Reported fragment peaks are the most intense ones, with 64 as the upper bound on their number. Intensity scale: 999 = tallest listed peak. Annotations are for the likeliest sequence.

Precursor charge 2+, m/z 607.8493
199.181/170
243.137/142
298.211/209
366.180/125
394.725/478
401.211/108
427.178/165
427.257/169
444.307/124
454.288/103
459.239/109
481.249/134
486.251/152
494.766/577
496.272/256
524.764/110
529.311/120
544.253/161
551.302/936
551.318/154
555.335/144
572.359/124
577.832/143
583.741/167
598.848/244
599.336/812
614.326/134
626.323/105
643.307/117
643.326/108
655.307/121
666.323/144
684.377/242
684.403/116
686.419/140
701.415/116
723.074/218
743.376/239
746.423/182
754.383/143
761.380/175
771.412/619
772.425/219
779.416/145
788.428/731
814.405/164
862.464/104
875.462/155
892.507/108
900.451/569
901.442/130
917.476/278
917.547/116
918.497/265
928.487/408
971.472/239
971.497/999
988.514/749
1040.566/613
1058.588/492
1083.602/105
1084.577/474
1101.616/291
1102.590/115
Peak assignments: y3+ = 444.307; y4+ = 572.359; y5+ = 701.415; y6+ = 788.428; y6++ = 394.725; y7+ = 917.476; y7++ = 459.239; y8+ = 988.514; y8++ = 494.766; y9+ = 1101.616; y9++ = 551.302; b3+ = 298.211; b4+ = 427.257; b6+ = 643.326; b9+ = 1040.566; y4-NH3+ = 555.335; y5-NH3+ = 684.377; y6-NH3+ = 771.412; y7-NH3+ = 900.451; y8-NH3+ = 971.497; y8-NH3++ = 486.251; y9-H2O+ = 1083.602; y9-NH3+ = 1084.577; b5-H2O+ = 496.272; a2+ = 199.181; prec-H2O++ = 598.848; prec-NH3++ = 599.336
Best match: ILAESEQIRR
Confidence: near certain, 99%
Formula: C51H91N17O17 | Mass error: +5.1 ppm | Neutral mass: 1213.684 Da

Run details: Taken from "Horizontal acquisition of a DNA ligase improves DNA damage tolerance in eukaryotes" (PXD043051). Sampled organism(s): Adineta vaga. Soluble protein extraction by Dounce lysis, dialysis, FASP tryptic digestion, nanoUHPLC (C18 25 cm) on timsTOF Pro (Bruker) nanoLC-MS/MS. Sample details: material: whole animal soluble protein extract. Enzyme: trypsin. Instrument | timsTOF Pro.